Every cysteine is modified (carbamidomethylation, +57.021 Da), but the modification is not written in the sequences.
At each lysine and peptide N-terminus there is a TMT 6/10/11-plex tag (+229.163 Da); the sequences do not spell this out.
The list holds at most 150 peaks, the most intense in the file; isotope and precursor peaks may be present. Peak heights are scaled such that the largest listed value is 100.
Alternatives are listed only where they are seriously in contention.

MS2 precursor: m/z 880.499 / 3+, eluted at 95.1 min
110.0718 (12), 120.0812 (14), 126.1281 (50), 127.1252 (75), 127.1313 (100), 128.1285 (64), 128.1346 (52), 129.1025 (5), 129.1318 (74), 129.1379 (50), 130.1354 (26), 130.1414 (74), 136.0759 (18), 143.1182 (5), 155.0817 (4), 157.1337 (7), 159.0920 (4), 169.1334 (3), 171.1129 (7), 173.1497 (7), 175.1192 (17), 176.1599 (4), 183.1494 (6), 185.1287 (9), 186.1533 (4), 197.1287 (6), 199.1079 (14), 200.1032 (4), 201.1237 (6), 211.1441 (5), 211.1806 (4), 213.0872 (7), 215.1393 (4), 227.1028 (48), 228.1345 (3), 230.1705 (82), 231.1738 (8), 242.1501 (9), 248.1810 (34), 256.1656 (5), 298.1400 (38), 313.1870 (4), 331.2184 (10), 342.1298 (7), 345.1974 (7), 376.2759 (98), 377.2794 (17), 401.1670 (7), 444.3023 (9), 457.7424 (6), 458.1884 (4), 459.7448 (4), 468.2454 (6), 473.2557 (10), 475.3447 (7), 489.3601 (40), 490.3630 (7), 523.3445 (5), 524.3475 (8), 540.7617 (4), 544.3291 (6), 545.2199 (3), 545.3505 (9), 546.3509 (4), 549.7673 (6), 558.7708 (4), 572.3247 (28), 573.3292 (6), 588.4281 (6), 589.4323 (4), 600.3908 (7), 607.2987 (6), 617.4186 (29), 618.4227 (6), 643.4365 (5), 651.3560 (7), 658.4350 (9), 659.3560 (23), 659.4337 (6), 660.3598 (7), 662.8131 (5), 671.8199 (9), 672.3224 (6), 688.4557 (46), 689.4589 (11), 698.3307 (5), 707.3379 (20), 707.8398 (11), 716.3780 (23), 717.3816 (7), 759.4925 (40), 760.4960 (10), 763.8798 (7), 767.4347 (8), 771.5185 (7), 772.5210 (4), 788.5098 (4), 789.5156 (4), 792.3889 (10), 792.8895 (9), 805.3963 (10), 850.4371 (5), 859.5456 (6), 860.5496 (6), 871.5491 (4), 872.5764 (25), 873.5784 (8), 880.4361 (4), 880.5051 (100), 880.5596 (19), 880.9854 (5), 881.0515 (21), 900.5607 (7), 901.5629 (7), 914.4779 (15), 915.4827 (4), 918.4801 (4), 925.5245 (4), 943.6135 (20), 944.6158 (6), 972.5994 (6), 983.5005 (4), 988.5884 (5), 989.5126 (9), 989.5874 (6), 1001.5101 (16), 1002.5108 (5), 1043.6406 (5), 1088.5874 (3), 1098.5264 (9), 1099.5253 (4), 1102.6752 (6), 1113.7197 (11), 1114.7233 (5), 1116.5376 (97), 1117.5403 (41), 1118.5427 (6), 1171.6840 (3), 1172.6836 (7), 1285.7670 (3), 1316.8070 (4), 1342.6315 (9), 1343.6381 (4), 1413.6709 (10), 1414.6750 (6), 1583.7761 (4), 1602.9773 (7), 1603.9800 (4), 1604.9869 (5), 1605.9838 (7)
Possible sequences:
1. DQVSGPTSDPEALGLALAAQLK (99%)
Mods: only the fixed ones
Formula: C110[13C]8H197N27[15N]2O38
Theoretical neutral mass: 2638.4583 Da
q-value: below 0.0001
Precursor neutral mass: 2638.475 Da
Residues the ladder does not order: P6-T7, P10-E11
What each peak is: {"126.1281": "reporter", "127.1252": "reporter", "127.1313": "reporter", "128.1285": "reporter", "128.1346": "reporter", "129.1318": "reporter", "129.1379": "reporter", "130.1354": "reporter", "130.1414": "reporter", "143.1182": "LG-CO internal", "155.0817": "GP internal", "157.1337": "AL-CO internal", "171.1129": "LG internal", "185.1287": "AL internal", "199.1079": "PT internal", "200.1032": "AQ internal", "213.0872": "DP internal", "227.1028": "PE internal", "228.1345": "QV internal", "230.1705": "intact tag", "231.1738": "intact tag 13C", "242.1501": "QL internal", "256.1656": "ALA internal", "298.1400": "PEA internal", "313.1870": "AQL internal", "342.1298": "DPE internal", "345.1974": "b_1", "376.2759": "y_1", "377.2794": "y_1 13C", "401.1670": "PTSD internal", "468.2454": "PEALG internal", "473.2557": "b_2", "489.3601": "y_2", "490.3630": "y_2 13C", "544.3291": "a_3", "572.3247": "b_3", "573.3292": "b_3 13C", "600.3908": "y_3-NH3", "617.4186": "y_3", "618.4227": "y_3 13C", "659.3560": "b_4", "660.3598": "b_4 13C", "688.4557": "y_4", "689.4589": "y_4 13C", "716.3780": "b_5", "717.3816": "b_5 13C", "759.4925": "y_5", "760.4960": "y_5 13C", "872.5764": "y_6", "873.5784": "y_6 13C", "914.4779": "b_7", "915.4827": "b_7 13C", "943.6135": "y_7", "944.6158": "y_7 13C", "983.5005": "b_8-H2O", "1001.5101": "b_8", "1002.5108": "b_8 13C", "1098.5264": "b_9-H2O", "1099.5253": "b_9-H2O 13C", "1113.7197": "y_9", "1114.7233": "y_9 13C", "1116.5376": "b_9", "1117.5403": "b_9 13C", "1118.5427": "b_9 13C2", "1342.6315": "b_11", "1343.6381": "b_11 13C", "1413.6709": "b_12", "1414.6750": "b_12 13C", "1583.7761": "b_14"}
Looks chimeric with: TLTLLEAAELVK [z=2] - b_2 444.3023, y_2 475.3447, b_3 545.3505, y_3 588.4281, b_4 658.4350, b_5 771.5185, y_5 788.5098, y_6 859.5456, b_6 900.5607, y_7 988.5884, b_9 1171.6840

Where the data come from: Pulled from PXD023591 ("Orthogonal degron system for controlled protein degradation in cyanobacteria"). The sample was taken from Synechococcus elongatus PCC 7942 = FACHB-805. Recorded for this sample: strain: PCC 7942; method: TMT labelling, nanoLC-MS/MS Q Exactive HF-X, HCD DDA; mixed conditions: uninduced, 2 h induced, 4 h induced degron system (3 replicates each). Enzymatic digestion was performed using trypsin.